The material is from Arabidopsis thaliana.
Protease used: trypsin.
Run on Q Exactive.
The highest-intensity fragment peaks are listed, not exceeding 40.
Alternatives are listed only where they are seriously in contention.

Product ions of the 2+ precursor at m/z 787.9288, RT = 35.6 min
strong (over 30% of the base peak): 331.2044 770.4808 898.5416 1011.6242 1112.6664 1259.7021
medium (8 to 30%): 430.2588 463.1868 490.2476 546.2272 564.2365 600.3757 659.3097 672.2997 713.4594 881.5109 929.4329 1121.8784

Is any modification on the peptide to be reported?
Yes, oxidation on M4.

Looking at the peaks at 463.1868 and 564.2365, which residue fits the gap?
Delta = 101.0497; match: threonine (T) (residue mass 101.0477).

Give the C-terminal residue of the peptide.
Lysine [K].

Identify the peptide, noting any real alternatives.
#1 TDVM[+15.9949]TLQGLGLVSPK (confident)

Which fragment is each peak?
463.1868 is b4, 546.2272 is b5-18, 564.2365 is b5, 600.3757 is y6, 659.3097 is b6-18, 713.4594 is y7, 770.4808 is y8, 881.5109 is y9-17, 898.5416 is y9, 1011.6242 is y10, 1112.6664 is y11, 1259.7021 is y12

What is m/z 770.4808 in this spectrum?
It is y8 at m/z 770.4808: the last 8 residues (GLGLVSPK), charge 1+.